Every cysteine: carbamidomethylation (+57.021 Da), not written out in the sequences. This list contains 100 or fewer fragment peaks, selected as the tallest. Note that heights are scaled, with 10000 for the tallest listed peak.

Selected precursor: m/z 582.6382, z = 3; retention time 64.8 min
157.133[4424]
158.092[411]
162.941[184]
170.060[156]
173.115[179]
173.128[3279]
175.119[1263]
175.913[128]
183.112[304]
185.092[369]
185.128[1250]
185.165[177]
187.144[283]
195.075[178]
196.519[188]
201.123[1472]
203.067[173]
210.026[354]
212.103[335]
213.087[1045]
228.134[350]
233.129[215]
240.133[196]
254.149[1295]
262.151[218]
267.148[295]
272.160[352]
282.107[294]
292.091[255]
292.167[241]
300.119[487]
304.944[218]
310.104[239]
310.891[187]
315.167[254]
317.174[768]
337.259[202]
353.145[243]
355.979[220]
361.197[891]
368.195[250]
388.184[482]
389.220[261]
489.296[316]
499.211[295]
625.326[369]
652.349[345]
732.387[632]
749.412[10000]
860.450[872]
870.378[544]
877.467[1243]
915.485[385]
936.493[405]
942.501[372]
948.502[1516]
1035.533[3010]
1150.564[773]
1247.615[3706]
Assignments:
175.12 → y1 +R
361.20 → y2 +W
489.30 → y3 +K
652.35 → y4 +Y
749.41 → y5 +P
877.47 → y6 +Q
948.50 → y7 +A
1035.53 → y8 +S
1150.56 → y9 +D
1247.62 → y10 +P
185.13 → b2 +AI
272.16 → b3 +S
158.09 → y1-NH3
732.39 → y5-NH3
254.15 → b3-H2O
157.13 → a2
173.13 → int(IS-CO)
183.11 → int(IS-H2O)
185.09 → int(PD-CO)
201.12 → int(IS)
203.07 → int(DS)
212.10 → int(NP)
213.09 → int(PD)
228.13 → int(IN)
282.11 → int(PDS-H2O)
292.17 → int(YK)
300.12 → int(PDS)
315.17 → int(SIN)
389.22 → int(PYK)
499.21 → int(PDSAQ)
Match: AISINPDSAQPYKWR, 99%
Calculated monoisotopic mass: 1744.8897 Da

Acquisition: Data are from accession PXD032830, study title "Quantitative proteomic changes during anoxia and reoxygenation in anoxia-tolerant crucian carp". Tissue lysis, acetone precipitation, reduction and alkylation, trypsin digestion, ZipTip C18 cleanup; nano-LC on a 50 cm PepMap C18 column with a Q Exactive, data-dependent top-10 HCD, label-free quantification. Proteins were digested with trypsin. For these measurements the instrument was Q Exactive.